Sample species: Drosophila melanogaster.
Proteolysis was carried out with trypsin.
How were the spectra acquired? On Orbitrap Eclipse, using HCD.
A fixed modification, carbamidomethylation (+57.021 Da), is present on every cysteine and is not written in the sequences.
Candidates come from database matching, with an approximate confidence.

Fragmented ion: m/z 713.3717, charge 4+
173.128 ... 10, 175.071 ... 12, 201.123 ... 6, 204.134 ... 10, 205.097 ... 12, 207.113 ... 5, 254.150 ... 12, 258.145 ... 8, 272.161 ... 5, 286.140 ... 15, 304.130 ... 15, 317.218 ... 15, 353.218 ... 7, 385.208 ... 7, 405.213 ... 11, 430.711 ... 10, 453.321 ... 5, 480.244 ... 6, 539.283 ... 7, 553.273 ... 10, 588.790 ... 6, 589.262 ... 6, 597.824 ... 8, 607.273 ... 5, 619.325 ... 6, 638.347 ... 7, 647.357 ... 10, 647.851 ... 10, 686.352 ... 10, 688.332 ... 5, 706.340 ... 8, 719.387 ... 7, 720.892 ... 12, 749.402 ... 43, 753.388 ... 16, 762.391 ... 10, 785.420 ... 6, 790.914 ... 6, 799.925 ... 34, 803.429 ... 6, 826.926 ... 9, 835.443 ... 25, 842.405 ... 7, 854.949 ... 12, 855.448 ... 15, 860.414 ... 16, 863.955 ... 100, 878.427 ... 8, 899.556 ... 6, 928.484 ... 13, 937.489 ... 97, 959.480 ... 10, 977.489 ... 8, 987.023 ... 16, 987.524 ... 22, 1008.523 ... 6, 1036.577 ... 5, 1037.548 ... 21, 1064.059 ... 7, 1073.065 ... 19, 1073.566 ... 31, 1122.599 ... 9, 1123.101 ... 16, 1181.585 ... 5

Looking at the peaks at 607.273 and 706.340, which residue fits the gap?
The residue matching the gap of 99.067 is valine (V), residue mass 99.068.

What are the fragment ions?
204.134	y2 +GK
317.218	y3 +L
719.387	y6 +CNK
597.824	y10++
647.357	y11++ +V
720.892	y12++ +F
749.402	y13++ +G
799.925	y14++ +T
835.443	y15++ +A
863.955	y16++ +G
937.489	y17++ +F
987.023	y18++ +V
1037.548	y19++ +T
1073.065	y20++ +A
1122.599	y21++ +V
175.071	b2 +SS
607.273	b6
706.340	b7 +V
878.427	b9 +AT
977.489	b10 +V
1181.585	b12 +FG
790.914	y14-H2O++
826.926	y15-NH3++
854.949	y16-H2O++
855.448	y16-NH3++
928.484	y17-H2O++
1064.059	y20-H2O++
304.130	b3-H2O
589.262	b6-H2O
688.332	b7-H2O
860.414	b9-H2O
959.480	b10-H2O
173.128	int. TV-CO
201.123	int. TV
205.097	int. FG
254.150	int. VAT-H2O
272.161	int. VAT
286.140	int. N(+0.98)GI
385.208	int. N(+0.98)GIV
405.213	int. TVFG
987.524	y18++ iso1
1073.566	y20++ iso1
1123.101	y21++ iso1

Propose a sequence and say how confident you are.
SSFN(+0.98)GIVATVFGATGFVGRYVCNKLGK - very likely